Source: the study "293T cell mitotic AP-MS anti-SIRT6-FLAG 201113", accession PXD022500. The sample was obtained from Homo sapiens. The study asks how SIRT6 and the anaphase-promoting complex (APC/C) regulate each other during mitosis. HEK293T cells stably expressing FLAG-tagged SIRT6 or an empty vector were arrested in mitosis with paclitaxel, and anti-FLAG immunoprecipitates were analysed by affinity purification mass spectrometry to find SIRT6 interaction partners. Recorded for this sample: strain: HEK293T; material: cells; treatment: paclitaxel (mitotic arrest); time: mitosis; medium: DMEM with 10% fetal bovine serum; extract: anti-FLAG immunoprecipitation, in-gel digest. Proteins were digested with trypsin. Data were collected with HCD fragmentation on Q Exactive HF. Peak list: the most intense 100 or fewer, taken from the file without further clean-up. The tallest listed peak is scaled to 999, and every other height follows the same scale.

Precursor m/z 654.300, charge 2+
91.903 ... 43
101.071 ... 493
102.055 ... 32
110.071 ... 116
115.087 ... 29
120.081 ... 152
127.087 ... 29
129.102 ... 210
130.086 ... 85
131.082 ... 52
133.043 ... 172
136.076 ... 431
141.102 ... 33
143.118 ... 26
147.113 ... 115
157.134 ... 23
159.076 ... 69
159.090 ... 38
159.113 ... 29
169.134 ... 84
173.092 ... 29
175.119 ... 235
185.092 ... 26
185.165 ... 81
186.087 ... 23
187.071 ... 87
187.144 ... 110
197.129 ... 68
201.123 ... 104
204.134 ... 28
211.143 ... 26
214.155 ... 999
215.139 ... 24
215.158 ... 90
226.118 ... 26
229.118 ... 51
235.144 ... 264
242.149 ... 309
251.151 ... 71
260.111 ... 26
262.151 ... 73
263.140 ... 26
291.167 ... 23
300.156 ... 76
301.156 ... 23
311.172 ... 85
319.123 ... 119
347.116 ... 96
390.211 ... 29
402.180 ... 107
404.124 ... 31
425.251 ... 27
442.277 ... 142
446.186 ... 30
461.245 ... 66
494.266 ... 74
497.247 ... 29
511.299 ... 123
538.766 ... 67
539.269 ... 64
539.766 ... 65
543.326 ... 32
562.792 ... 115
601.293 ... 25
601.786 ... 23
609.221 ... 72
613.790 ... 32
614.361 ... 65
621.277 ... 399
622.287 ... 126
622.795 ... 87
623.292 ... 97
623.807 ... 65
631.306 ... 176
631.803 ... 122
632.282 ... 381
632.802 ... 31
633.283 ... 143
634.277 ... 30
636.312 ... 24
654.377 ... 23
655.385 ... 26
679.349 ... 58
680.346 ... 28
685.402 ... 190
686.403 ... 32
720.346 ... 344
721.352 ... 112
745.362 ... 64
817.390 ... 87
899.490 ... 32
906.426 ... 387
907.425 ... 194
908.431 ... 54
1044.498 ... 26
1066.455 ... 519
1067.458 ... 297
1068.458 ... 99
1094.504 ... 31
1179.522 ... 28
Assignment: [Carbamidomethyl]-ALC[Carbamidomethyl]WVC[Carbamidomethyl]AQSR
Confidence: 0.40
Neutral mass: 1306.585 Da
Assignments: a2 at 214.16 | y8 at 1066.46 | a1 at 101.07 | y5 at 621.28 | y7 at 906.43 | y6 at 720.35 | b2 at 242.15 | y8 isotope at 1067.46 | y1 at 175.12 | y7 isotope at 907.43 | imm C(cam) at 133.04 | y5 isotope at 622.29 | internal-C[Carbamidomethyl]W-CO at 319.12 | y6 isotope at 721.35 | b3 at 402.18 | y8 2nd isotope at 1068.46 | y5 2nd isotope at 623.29 | internal-C[Carbamidomethyl]W at 347.12 | a2 isotope at 215.16 | y2 at 262.15 | y4 at 461.25 | y7 2nd isotope at 908.43 | imm W at 159.09 | internal-C[Carbamidomethyl]WV at 446.19 | y3 at 390.21